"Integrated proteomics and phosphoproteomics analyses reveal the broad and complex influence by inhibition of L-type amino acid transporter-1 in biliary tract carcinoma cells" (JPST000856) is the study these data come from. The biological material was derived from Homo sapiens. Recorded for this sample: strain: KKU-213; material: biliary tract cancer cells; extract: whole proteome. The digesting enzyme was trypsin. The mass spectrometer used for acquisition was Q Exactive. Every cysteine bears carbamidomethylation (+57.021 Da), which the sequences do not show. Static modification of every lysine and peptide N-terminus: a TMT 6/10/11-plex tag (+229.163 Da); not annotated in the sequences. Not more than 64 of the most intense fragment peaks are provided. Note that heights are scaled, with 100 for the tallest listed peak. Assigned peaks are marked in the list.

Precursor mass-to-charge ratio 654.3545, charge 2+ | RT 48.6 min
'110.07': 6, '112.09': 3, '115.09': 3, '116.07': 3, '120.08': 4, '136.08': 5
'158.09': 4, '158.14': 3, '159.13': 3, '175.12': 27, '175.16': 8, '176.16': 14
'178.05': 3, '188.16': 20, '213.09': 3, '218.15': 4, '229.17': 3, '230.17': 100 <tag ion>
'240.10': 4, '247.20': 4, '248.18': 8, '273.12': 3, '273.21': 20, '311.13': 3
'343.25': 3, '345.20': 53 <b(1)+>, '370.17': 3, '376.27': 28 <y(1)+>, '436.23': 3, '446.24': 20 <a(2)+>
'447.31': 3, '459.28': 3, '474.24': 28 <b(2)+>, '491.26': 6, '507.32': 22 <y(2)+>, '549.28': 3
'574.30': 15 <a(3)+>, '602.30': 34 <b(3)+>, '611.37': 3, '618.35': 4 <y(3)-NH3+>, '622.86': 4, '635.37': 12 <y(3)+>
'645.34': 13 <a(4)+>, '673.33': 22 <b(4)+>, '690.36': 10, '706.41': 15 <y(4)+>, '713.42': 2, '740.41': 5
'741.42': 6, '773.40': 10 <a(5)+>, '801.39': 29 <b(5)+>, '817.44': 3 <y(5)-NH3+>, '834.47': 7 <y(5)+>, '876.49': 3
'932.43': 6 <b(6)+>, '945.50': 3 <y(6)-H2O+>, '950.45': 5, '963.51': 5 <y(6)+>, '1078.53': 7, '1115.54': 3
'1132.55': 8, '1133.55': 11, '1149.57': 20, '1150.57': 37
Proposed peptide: DEQAQMK (0.99)
Formula: C49[13C]8H96N12[15N]2O18S
Error: -0.9 ppm
Share of listed intensity explained: 59%
Bond coverage: 6 of 6
Source protein: Glutamate-rich WD repeat-containing protein 1 (GRWD1, Q9BQ67)
Location: 199-205
Neutral mass: 1306.694 Da
Stretches of unproven order: none